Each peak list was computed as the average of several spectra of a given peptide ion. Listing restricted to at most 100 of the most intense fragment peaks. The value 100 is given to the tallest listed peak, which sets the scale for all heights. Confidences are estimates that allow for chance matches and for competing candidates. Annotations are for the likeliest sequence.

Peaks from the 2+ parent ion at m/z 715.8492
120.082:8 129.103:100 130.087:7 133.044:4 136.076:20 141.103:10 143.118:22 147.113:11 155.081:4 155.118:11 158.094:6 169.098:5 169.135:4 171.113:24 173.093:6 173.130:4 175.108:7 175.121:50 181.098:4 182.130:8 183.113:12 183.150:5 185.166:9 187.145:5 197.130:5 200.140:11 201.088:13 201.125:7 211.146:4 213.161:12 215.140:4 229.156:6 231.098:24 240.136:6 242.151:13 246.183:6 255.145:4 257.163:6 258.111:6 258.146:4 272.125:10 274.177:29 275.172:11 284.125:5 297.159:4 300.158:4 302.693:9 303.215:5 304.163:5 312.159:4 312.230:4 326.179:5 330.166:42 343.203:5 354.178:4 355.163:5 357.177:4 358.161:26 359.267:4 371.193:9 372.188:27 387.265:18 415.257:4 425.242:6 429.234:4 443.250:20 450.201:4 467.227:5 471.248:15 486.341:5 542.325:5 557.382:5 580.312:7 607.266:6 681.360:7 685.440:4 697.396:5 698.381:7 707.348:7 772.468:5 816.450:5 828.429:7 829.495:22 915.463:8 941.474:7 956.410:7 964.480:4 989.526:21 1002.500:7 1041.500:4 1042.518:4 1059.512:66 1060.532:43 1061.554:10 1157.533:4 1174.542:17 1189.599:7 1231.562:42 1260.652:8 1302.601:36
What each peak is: 175.12 y1 +R, 304.16 y2 +E, 467.23 y3 +Y, 580.31 y4 +L, 681.36 y5 +T, 828.43 y6 +F, 915.46 y7 +S, 1002.50 y8 +S, 1059.51 y9 +G, 1174.54 y10 +N[+0.9840], 1231.56 y11 +G, 1302.60 y12 +A, 200.14 b2 +KA, 257.16 b3 +G, 372.19 b4 +N[+0.9840], 964.48 b10, 158.09 y1-17, 450.20 y3-17, 1041.50 y9-18, 182.13 b2-18, 183.11 b2-17, 240.14 b3-17, 354.18 b4-18, 355.16 b4-17, 120.08 imm(F), 136.08 imm(Y), 1042.52 y9-18+i, 1060.53 y9+i
Suggested sequence: KAGN[+0.9840]GSSFTLYER, probability 99%
Backbone bonds with an ion: 12 of 12; Residues whose order the peaks leave open: none

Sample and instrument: Taxonomy: Escherichia coli. Precursors were fragmented using HCD.